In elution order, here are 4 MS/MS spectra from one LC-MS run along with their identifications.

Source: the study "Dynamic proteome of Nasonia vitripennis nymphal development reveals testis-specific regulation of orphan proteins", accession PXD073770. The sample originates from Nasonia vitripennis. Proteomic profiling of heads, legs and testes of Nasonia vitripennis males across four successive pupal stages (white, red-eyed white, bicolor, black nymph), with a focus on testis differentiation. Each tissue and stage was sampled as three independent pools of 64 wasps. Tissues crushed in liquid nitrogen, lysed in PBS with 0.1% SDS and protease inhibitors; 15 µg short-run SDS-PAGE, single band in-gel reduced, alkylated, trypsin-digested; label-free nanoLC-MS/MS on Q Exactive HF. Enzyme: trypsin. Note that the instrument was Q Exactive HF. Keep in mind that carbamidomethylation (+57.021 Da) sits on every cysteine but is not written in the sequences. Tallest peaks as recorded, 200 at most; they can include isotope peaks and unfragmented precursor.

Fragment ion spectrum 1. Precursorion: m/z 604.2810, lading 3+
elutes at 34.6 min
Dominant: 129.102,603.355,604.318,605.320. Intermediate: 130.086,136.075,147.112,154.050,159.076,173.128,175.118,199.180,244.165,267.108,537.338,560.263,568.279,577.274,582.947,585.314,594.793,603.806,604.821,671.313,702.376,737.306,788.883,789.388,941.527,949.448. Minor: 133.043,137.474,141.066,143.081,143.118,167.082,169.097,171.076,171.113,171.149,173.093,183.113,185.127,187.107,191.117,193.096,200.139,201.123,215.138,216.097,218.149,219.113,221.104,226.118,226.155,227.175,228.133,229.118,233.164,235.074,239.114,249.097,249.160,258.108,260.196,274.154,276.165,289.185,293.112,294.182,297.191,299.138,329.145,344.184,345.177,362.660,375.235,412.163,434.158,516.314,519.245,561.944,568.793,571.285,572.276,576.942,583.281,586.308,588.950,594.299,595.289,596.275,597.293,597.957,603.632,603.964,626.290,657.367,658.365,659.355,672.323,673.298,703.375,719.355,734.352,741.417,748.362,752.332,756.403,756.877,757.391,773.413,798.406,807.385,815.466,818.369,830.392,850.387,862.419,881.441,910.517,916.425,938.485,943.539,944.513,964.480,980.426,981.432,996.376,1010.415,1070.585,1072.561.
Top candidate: SM(ox)M(ox)DRVDELNQEAIK (secure)
Interpreted peaks: y1-H2O (129.102), y1-NH3 (130.086), y1 (147.112), b2-CH4SO (171.076), b2 (235.074), y2 (260.196), y10-NH3++ (571.285), precursor-CH4SO+++ (582.947), precursor-CH4SO+++ 13C (583.281), y6 (702.376), y6 13C (703.375), y13++ (788.883), y13++ 13C (789.388), y7 (815.466), b8 (996.376)

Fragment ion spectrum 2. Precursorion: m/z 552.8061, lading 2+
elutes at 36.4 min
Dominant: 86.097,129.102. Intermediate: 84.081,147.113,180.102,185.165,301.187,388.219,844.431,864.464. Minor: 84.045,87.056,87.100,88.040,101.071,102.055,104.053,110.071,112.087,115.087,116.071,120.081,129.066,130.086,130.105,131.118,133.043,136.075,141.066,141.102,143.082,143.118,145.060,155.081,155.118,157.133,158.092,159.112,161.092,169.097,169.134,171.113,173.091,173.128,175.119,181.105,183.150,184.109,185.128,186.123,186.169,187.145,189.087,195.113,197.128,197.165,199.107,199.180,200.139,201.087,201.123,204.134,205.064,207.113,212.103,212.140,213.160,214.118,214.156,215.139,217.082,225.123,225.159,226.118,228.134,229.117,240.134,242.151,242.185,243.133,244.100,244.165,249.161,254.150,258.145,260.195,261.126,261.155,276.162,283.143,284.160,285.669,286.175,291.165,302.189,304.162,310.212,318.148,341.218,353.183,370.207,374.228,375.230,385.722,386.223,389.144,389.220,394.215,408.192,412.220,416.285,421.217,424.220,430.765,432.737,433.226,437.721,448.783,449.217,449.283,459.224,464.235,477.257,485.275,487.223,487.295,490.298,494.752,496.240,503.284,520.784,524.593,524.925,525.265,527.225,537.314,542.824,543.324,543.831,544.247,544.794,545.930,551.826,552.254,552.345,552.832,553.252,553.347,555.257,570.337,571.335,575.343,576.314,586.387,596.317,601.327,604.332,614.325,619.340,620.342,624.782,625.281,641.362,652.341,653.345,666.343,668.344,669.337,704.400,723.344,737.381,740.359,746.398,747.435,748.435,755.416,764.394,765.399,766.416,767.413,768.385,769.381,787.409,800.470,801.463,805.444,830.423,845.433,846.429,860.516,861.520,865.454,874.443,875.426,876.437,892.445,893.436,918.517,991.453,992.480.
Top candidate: VLQYNVPSGK (secure)
Interpreted peaks: immonium Q-NH3 (84.045), immonium K-NH3 (84.081), immonium L/I (86.097), immonium N (87.056), immonium L/I 13C (87.100), immonium Q (101.071), y1-H2O (129.102), y1-NH3 (130.086), y1-H2O 13C (130.105), immonium Y (136.075), y1 (147.113), a2 (185.165), y2-H2O (186.123), a2 13C (186.169), y2 (204.134), b2 (213.160), internal VPS (284.160), y3 (291.165), b3 (341.218), y4-H2O (370.207), y4 (388.219), y4 13C (389.220), y8-H2O++ (437.721), y6 (601.327), y7 (764.394), y7 13C (765.399), y8-H2O (874.443), y8-NH3 (875.426), y8-NH3 13C (876.437), y8 (892.445)
Another precursor seems to contribute: IKPVLFM(ox)NK [z=2] - b2 (242.185), y2 (261.155), y3 (408.192), y4 (555.257), y5 (668.344), y6 (767.413), y7 (864.464)

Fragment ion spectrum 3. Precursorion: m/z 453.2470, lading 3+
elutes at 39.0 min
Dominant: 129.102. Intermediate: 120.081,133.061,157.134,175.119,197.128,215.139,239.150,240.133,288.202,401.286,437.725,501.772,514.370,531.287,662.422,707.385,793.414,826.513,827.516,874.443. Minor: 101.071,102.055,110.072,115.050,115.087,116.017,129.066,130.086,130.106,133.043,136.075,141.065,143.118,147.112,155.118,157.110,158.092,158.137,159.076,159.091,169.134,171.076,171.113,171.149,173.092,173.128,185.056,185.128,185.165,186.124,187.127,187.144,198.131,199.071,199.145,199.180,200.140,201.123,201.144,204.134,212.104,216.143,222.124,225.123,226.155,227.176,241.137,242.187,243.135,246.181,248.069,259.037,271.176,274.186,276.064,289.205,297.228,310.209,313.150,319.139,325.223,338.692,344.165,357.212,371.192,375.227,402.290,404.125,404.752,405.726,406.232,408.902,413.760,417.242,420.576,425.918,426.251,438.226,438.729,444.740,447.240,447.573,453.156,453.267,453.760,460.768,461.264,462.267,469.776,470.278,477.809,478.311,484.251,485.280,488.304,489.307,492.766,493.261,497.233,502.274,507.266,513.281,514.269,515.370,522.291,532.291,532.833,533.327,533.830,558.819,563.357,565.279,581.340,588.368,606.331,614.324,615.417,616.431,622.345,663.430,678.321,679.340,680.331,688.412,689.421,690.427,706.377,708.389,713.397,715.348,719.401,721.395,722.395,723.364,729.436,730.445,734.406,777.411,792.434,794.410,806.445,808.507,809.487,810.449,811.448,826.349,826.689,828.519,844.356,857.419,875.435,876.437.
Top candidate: DCQKPNTLLLR (secure)
Interpreted peaks: immonium Q (101.071), immonium C(cam) (133.043), y1-NH3 (158.092), y1 (175.119), a2 (248.069), y2-NH3 (271.176), b2 (276.064), y2 (288.202), y2 13C (289.205), internal PNT (313.150), y3 (401.286), y3 13C (402.290), b3 (404.125), y7-H2O++ (404.752), y7++ (413.760), precursor-H2O+++ (447.240), precursor-NH3+++ (447.573), y8++ (477.809), y8++ 13C (478.311), y4 (514.370), y4 13C (515.370), y9-H2O++ (532.833), y9-NH3++ (533.327), y9-NH3++ 13C (533.830), y5 (615.417), y7-H2O (808.507), y7-NH3 (809.487), b7-H2O (826.349), y7 (826.513), y7 13C (827.516), y7 13C2 (828.519), b7 (844.356)
Another precursor seems to contribute: ELIKPVM(ox)NELR [z=3] - b2 (243.135), y3 (417.242), y4 (531.287), y5 (678.321), y7 (874.443)

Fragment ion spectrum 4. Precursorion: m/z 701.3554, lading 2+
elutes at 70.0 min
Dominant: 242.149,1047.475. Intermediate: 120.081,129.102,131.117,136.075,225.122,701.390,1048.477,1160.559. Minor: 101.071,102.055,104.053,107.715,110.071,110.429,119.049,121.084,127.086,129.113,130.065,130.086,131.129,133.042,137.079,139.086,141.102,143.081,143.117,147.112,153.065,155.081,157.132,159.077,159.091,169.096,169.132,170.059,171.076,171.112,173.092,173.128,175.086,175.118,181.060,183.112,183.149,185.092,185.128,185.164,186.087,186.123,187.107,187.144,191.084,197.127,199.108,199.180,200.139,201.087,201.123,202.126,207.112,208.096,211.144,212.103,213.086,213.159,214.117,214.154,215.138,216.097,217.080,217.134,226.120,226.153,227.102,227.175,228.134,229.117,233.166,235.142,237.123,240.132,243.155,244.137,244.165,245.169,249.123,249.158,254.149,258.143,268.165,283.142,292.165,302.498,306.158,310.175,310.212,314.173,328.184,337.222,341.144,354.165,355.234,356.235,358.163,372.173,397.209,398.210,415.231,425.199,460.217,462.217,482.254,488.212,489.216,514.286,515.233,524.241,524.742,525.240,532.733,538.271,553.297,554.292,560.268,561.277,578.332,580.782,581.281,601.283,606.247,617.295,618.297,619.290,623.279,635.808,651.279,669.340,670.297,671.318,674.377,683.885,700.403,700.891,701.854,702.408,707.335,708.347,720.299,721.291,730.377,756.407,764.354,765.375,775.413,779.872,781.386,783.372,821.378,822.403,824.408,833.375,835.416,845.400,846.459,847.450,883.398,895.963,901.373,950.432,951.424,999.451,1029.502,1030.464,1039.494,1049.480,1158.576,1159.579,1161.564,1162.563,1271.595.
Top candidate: LQLPENFYSYK (secure)
Interpreted peaks: immonium Q (101.071), immonium E (102.055), immonium F (120.081), immonium F 13C (121.084), y1-H2O (129.102), y1-NH3 (130.086), immonium Y (136.075), immonium Y 13C (137.079), y1 (147.112), internal LP-CO (183.149), internal PE-CO (199.108), internal LP (211.144), a2 (214.154), b2-NH3 (225.122), internal PE (227.102), b2 (242.149), b2 13C (243.155), y2-H2O (292.165), y2 (310.175), b3-H2O (337.222), internal PEN (341.144), b3 (355.234), b3 13C (356.235), y3 (397.209), y3 13C (398.210), internal PENF (488.212), internal PENF 13C (489.216), y8-H2O++ (515.233), y8++ (524.241), y8++ 13C (524.742), y8++ 13C2 (525.240), y4 (560.268), y9++ (580.782), y9++ 13C (581.281), y10-H2O++ (635.808), internal PENFY (651.279), y5 (707.335), y6 (821.378), y7 (950.432), y8 (1047.475), y8 13C (1048.477), y8 13C2 (1049.480), y9 (1160.559), y9 13C (1161.564), y9 13C2 (1162.563), y10-NH3 (1271.595)
Another precursor seems to contribute: VNHGFDIESTGVATIVDAEK [z=3] - b2 (214.117), y4 (462.217), b6 (670.297), y7 (775.413), b7 (783.372), y8 (846.459), b9 (999.451)